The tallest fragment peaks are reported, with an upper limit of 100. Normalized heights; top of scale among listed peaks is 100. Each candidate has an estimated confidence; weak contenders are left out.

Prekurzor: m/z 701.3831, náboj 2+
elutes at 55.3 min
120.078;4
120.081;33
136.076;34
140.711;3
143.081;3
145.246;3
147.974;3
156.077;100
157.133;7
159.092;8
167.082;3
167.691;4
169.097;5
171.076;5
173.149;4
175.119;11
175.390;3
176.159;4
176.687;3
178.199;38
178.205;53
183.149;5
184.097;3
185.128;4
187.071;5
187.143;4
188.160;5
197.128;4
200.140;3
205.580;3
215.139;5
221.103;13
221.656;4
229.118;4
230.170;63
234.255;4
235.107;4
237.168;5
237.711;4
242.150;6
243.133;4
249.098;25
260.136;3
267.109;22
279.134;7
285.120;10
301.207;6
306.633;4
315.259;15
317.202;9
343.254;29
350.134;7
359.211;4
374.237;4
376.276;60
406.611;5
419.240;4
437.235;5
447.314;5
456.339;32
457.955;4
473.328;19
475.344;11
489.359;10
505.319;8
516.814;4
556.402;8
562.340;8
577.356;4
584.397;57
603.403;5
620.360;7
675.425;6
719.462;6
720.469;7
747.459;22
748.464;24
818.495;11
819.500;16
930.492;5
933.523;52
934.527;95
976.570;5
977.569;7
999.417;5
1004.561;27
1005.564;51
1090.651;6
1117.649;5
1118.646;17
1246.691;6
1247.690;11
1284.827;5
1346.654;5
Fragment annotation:
ion	m/z
y1 +H	156.077
y2 +E	285.120
b1 +(tmt)-L	343.254
b2 +L	456.339
b3 +Q	584.397
b4 +Y	747.459
b5 +A	818.495
b6 +D	933.523
b7 +A	1004.561
b8 +L	1117.649
b9 +E	1246.691
y2-H2O	267.109
a1	315.259
a3	556.402
a4	719.462
a7	976.570
int. YAD	350.134
immonium Y	136.076
cleaved tag	230.170
Peptide call: (tmt)-LLQYADALEH 99%
Modifications: a TMT 6/10/11-plex tag on the N-terminus | Elemental formula: C61[13C]4H101N14[15N]O19 | Monoisotopic mass: 1400.7503 Da | Mass error: +1.0 ppm | Intensity explained: 40% | Bond coverage: 9 of 9 | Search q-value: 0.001 | Taxon: Mus musculus | Termini: one end was not made by the enzyme | Residues the ladder does not order: none

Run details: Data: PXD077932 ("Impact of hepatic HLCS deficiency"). Sample species: Mus musculus. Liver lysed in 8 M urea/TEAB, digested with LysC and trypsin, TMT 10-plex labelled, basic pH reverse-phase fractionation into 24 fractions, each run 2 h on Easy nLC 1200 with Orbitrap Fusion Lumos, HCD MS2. The sample: run type: fraction series; material: liver; genotype: Hlcs floxed; time: 24 h fasted; tmt mix: eGFP-injected control and iCre-injected Hlcs liver knockout; fraction: 2. The peptides result from digestion with trypsin. MS instrument: Orbitrap Fusion Lumos | fragmentation: HCD.